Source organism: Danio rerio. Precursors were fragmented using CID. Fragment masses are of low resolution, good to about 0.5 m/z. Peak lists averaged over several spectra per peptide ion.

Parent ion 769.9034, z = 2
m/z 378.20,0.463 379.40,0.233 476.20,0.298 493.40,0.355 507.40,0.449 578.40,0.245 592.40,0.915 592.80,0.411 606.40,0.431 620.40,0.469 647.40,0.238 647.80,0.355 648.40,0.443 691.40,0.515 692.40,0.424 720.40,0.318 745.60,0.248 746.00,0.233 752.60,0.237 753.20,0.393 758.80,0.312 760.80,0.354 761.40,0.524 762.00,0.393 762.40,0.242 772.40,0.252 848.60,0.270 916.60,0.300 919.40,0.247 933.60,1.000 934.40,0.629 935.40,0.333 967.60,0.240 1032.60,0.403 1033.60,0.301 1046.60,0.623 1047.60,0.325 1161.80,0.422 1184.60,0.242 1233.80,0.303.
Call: IIEHLNQALEAC[Carbamidomethyl]K
Confidence in the match: 99%
Modified residues: carbamidomethylation on C12 | Theoretical neutral mass: 1537.7923 Da | Bond coverage: 8 of 12 | Residues the ladder does not order: I1-E3, A11-K13
Assigned peaks: y3 378.20 | b4 493.40 | y4 507.40 | a5 578.40 | y10++ 592.40 | b5 606.40 | y5 620.40 | y6 691.40 | b6 720.40 | p-H2O++ 760.80 | b7 848.60 | y8 933.60 | y8 13C 934.40 | b9 1032.60 | b9 13C 1033.60 | y9 1046.60 | y9 13C 1047.60 | b10 1161.80